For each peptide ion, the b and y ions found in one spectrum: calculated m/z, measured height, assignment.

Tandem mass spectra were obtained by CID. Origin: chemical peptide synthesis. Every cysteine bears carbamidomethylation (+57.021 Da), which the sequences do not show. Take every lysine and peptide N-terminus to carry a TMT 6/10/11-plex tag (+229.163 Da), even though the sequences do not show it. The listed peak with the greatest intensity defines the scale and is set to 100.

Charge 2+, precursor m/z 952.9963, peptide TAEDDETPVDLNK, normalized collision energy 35
331.218 5 b1
376.276 13 y1
402.255 6 b2
490.319 14 y2
531.298 16 b3
603.403 100 y3
646.325 68 b4
718.430 21 y4
761.352 84 b5
817.498 2 y5
890.394 37 b6
914.551 66 y6
991.442 41 b7
1015.599 25 y7
1088.495 1 b8
1144.641 47 y8
1187.563 11 b9
1259.668 47 y9
1302.590 86 b10
1374.695 12 y10
1415.674 10 b11
1503.738 6 y11
1529.717 9 b12
1574.775 9 y12

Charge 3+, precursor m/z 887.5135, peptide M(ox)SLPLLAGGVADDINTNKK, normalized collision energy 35
376.276 11 y1
577.322 22 b3
588.379 67 y6++
645.893 67 y7++
703.406 11 y8++
738.925 11 y9++
787.459 11 b5
816.970 11 y11++
845.480 22 y12++
1042.609 100 y16++
1062.667 22 y5
1099.151 11 y17++
1142.667 33 y18++
1485.782 11 b13

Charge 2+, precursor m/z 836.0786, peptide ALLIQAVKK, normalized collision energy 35
301.207 30 b1
376.276 33 y1
414.291 56 b2
452.323 2 y4++
516.352 10 y5++
527.375 93 b3
572.895 7 y6++
629.437 8 y7++
640.460 75 b4
648.444 28 b8++
685.979 26 y8++
733.534 60 y2
768.518 61 b5
839.555 10 b6
903.639 57 y4
938.624 33 b7
1031.698 100 y5
1144.782 81 y6
1257.866 43 y7
1295.881 35 b8
1370.950 24 y8

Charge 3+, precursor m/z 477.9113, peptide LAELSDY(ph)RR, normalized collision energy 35
175.119 4 y1
287.629 100 y3++
343.254 3 b1
345.142 3 y4++
388.658 6 y5++
414.291 5 b2
445.200 62 y6++
543.334 34 b3
545.240 4 y8++
574.250 4 y3
629.308 10 b8++
656.418 8 b4
689.277 4 y4
743.450 1 b5
776.309 4 y5
858.477 34 b6

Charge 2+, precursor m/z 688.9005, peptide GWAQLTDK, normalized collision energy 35
287.192 10 b1
376.276 90 y1
473.271 26 b2
491.303 13 y2
544.308 22 b3
545.808 5 y7++
592.350 29 y3
672.367 34 b4
705.434 18 y4
785.451 22 b5
833.493 13 y5
886.498 12 b6
904.530 33 y6
1001.525 100 b7
1090.609 10 y7

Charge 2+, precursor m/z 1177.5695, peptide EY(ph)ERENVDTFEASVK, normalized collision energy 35
359.213 1 b1
376.276 20 y1
475.344 10 y2
562.376 12 y3
563.303 4 y8++
602.242 5 b2
615.274 10 b7++
633.413 26 y4
672.787 4 b8++
731.285 9 b3
762.456 9 y5
796.845 2 b10++
812.431 4 y12++
861.367 4 b11++
876.952 2 y13++
887.386 4 b4
896.885 5 b12++
909.524 12 y6
940.401 7 b13++
989.935 6 b14++
998.467 18 y14++
1010.572 100 y7
1016.429 11 b5
1125.599 32 y8
1224.667 4 y9
1229.540 9 b7
1338.710 6 y10
1344.567 84 b8
1445.615 1 b9
1467.753 4 y11
1592.683 2 b10
1623.854 13 y12
1721.726 12 b11
1792.763 6 b12
1879.795 2 b13
1978.863 5 b14
1995.926 1 y14

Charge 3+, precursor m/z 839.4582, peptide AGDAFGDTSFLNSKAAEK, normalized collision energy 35
301.207 5 b1
358.229 3 b2
376.276 15 y1
473.256 58 b3
502.829 4 y5++
505.318 7 y2
544.293 8 b4
546.345 11 y6++
576.355 10 y3
603.366 10 y7++
647.393 16 y4
659.908 10 y8++
691.361 9 b5
733.443 6 y9++
748.383 5 b6
776.959 5 y10++
827.482 49 y11++
863.410 39 b7
884.996 5 y12++
913.507 17 y13++
935.491 19 b14++
964.457 3 b8
971.010 13 b15++
987.041 13 y14++
1004.650 5 y5
1006.528 10 b16++
1022.559 100 y15++
1051.489 6 b9
1071.049 29 b17++
1080.073 6 y16++
1091.682 7 y6
1108.584 15 y17++
1198.558 5 b10
1205.725 8 y7
1311.642 3 b11
1318.809 3 y8
1425.685 3 b12
1512.717 2 b13
1869.975 1 b14

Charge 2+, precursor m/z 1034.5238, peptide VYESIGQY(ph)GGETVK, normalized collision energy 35
329.239 18 b1
376.276 43 y1
475.344 13 y2
492.302 22 b2
576.392 28 y3
621.345 65 b3
624.297 1 y9++
680.839 7 y10++
705.434 5 y4
708.377 57 b4
724.355 1 y11++
762.456 10 y5
788.877 2 y12++
819.477 33 y6
821.461 64 b5
870.408 4 y13++
878.482 22 b6
1006.541 28 b7
1062.507 17 y7
1247.587 100 y9
1249.570 20 b8
1306.592 5 b9
1360.671 20 y10
1363.613 4 b10
1447.703 41 y11
1492.656 16 b11
1576.746 10 y12
1593.703 3 b12
1692.772 9 b13
1739.809 21 y13

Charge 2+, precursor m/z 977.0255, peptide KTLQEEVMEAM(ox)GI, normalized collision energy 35
336.159 1 y3
407.196 1 y4
587.428 4 b1
594.355 20 b6++
643.890 34 b7++
667.279 3 y6
688.476 1 b2
709.410 22 b8++
766.347 1 y7
773.931 100 b9++
801.560 5 b3
809.450 81 b10++
882.967 66 b11++
911.478 36 b12++
929.618 7 b4
1058.661 7 b5
1187.704 12 b6
1286.772 23 b7
1417.812 15 b8
1546.855 12 b9
1617.892 9 b10

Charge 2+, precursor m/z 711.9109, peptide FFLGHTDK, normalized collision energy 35
376.276 100 y1
377.239 30 b1
393.719 2 y5++
466.763 1 b6++
491.303 16 y2
523.795 10 y7++
524.307 50 b2
592.350 28 y3
637.391 54 b3
694.413 35 b4
729.409 22 y4
786.431 64 y5
831.471 22 b5
899.515 37 y6
932.519 13 b6
1046.583 46 y7
1047.546 96 b7

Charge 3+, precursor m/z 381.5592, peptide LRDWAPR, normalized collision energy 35
175.119 12 y1
250.181 12 b2++
265.148 2 y4++
272.172 68 y2
307.695 100 b3++
343.254 32 b1
400.712 8 y6++
436.253 56 b5++
484.779 14 b6++
499.355 2 b2
529.288 41 y4
614.382 2 b3
644.315 7 y5
871.499 1 b5

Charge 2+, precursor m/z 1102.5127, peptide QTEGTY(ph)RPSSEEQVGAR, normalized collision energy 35
358.229 9 b1
402.246 8 y4
459.276 12 b2
530.305 45 y5
588.319 72 b3
608.307 3 y11++
645.341 10 b4
659.347 62 y6
708.822 2 b10++
746.388 11 b5
773.343 12 b11++
780.346 3 y13++
788.390 9 y7
808.857 13 y14++
837.864 2 b12++
873.378 3 y15++
875.422 66 y8
901.893 8 b13++
923.902 12 y16++
962.454 13 y9
979.938 26 b15++
989.418 14 b6
1015.457 47 b16++
1059.506 100 y10
1145.519 25 b7
1215.608 9 y11
1329.604 6 b9
1416.636 2 b10
1458.637 4 y12
1545.678 28 b11
1559.685 8 y13
1616.706 43 y14
1674.721 22 b12
1745.749 2 y15
1802.780 10 b13
1846.797 7 y16
1901.848 9 b14
1958.869 3 b15